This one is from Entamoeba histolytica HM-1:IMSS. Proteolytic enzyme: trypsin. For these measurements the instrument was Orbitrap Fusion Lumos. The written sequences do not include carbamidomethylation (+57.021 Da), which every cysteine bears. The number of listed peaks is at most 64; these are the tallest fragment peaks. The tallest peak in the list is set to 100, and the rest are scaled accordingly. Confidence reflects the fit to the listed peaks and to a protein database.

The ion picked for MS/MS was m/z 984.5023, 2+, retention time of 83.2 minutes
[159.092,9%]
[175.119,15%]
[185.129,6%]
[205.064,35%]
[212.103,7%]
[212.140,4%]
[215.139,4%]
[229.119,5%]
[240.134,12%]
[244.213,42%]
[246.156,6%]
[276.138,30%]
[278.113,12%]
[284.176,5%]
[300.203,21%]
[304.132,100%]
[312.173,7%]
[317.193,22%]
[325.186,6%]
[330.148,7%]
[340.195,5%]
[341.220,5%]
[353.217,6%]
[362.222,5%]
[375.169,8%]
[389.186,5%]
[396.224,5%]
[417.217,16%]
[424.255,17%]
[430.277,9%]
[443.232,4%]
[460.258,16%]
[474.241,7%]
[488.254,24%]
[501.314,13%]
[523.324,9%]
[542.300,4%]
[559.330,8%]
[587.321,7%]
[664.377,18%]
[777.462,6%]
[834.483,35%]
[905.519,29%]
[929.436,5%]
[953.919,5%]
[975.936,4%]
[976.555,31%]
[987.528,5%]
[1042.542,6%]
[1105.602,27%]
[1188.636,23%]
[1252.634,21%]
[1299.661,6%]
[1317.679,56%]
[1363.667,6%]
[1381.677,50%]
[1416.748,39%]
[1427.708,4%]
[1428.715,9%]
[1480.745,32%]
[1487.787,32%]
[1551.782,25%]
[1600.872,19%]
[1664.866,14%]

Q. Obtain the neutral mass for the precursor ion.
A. Taking the proton mass 1.00728 off the m/z and then multiplying by 2 gives 1966.990 Da.

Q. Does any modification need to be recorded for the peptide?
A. Yes, oxidation on M1 and oxidation on M8.

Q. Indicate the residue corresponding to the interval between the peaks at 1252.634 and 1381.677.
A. A residue mass of 129.043, that of glutamate (E), matches the observed gap of 129.043.

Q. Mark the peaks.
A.
| m/z | ion |
|---|---|
| 175.119 | y1 +R |
| 246.156 | y2 +A |
| 317.193 | y3 +A |
| 430.277 | y4 +I |
| 501.314 | y5 +A |
| 664.377 | y6 +Y |
| 777.462 | y7 +L |
| 834.483 | y8 +G |
| 905.519 | y9 +A |
| 976.555 | y10 +A |
| 1105.602 | y11 +E |
| 1252.634 | y12 +M(ox) |
| 1381.677 | y13 +E |
| 1480.745 | y14 +V |
| 1551.782 | y15 +A |
| 1664.866 | y16 +L |
| 205.064 | b2 +M(ox)G |
| 304.132 | b3 +V |
| 417.217 | b4 +L |
| 488.254 | b5 +A |
| 587.321 | b6 +V |
| 1188.636 | y12-CH4SO |
| 1317.679 | y13-CH4SO |
| 1363.667 | y13-H2O |
| 1416.748 | y14-CH4SO |
| 1487.787 | y15-CH4SO |
| 1600.872 | y16-CH4SO |
| 240.134 | b3-CH4SO |
| 353.217 | b4-CH4SO |
| 424.255 | b5-CH4SO |
| 523.324 | b6-CH4SO |
| 276.138 | a3 |
| 460.258 | a5 |
| 559.330 | a6 |
| 185.129 | int. LA |
| 229.119 | int. VE |
| 341.220 | int. GVLA |

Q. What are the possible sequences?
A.
  M(ox)GVLAVEM(ox)EAAGLYAIAAR, probability 0.99

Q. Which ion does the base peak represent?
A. m/z 304.132: b3, the first 3 residues (MGV), charge 1+.